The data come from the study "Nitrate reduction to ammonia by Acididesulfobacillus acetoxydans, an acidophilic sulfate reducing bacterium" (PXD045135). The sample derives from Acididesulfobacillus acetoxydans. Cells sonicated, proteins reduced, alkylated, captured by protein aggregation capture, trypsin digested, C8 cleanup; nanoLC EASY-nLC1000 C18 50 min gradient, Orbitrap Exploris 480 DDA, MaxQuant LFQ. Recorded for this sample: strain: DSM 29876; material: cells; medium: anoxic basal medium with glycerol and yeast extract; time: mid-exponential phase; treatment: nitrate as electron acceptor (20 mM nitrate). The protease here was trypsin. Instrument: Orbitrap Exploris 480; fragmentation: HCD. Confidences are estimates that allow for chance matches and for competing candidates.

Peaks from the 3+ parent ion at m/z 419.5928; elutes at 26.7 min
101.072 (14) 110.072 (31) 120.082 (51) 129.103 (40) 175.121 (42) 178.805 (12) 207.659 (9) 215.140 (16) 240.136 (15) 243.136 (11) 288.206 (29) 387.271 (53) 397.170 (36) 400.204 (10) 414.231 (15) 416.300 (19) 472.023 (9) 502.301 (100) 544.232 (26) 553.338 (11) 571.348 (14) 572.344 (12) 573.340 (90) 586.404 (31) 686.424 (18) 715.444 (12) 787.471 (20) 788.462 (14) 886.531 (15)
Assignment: LEKVTLADVLR
Certainty: high, 99%
Competing matches: none found
Mods: none | Share of listed intensity explained: 56% | Backbone bonds with an ion: 10 of 10 | Protein: Mitochondrial-processing peptidase subunit beta (DEACI_0968, A0A8S0W9E5) | Protein positions: 377-387 | Organism: Acididesulfobacillus acetoxydans | Observed mass: 1255.757 Da
Peak annotations:
101.072 (14)(?) 110.072 (31)(?) 120.082 (51)(?) 129.103 (40)(?) 175.121 (42)(y1) 178.805 (12)(?) 207.659 (9)(?) 215.140 (16)(a2) 240.136 (15)(?) 243.136 (11)(b2) 288.206 (29)(y2) 387.271 (53)(y3) 397.170 (36)(?) 400.204 (10)(?) 414.231 (15)(?) 416.300 (19)(?) 472.023 (9)(?) 502.301 (100)(y4) 544.232 (26)(?) 553.338 (11)(b5-H2O) 571.348 (14)(b5) 572.344 (12)(y10++) 573.340 (90)(y5) 586.404 (31)(?) 686.424 (18)(y6) 715.444 (12)(?) 787.471 (20)(y7) 788.462 (14)(?) 886.531 (15)(y8)